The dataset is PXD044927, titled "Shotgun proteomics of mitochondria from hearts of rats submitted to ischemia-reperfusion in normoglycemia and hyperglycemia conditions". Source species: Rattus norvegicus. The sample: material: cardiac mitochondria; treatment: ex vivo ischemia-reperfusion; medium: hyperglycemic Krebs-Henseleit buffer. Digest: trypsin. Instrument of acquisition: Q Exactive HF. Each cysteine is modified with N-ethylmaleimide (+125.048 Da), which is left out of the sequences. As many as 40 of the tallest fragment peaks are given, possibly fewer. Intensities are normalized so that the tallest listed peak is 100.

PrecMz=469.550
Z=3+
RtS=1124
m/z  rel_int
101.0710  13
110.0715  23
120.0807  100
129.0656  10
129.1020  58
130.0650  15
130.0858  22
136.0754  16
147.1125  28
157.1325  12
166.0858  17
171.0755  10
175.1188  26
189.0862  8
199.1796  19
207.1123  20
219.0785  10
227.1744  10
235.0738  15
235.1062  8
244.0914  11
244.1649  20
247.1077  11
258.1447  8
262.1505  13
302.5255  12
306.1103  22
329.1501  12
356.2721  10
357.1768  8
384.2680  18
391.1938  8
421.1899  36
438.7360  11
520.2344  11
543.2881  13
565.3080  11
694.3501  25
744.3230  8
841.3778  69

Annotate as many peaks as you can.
{"175.1188": "y1", "262.1505": "y2", "391.1938": "y3", "520.2344": "y4", "329.1501": "y5^2", "744.3230": "y6", "841.3778": "y7", "421.1899": "y7^2", "235.1062": "b2", "207.1123": "a2", "219.0785": "int. M[Oxidation]A", "235.0738": "int. SM[Oxidation]", "306.1103": "int. SM[Oxidation]A", "110.0715": "imm(H)", "120.0807": "imm(F)"}

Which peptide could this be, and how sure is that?
1. FSM[Oxidation]AIPSHEESR [99%]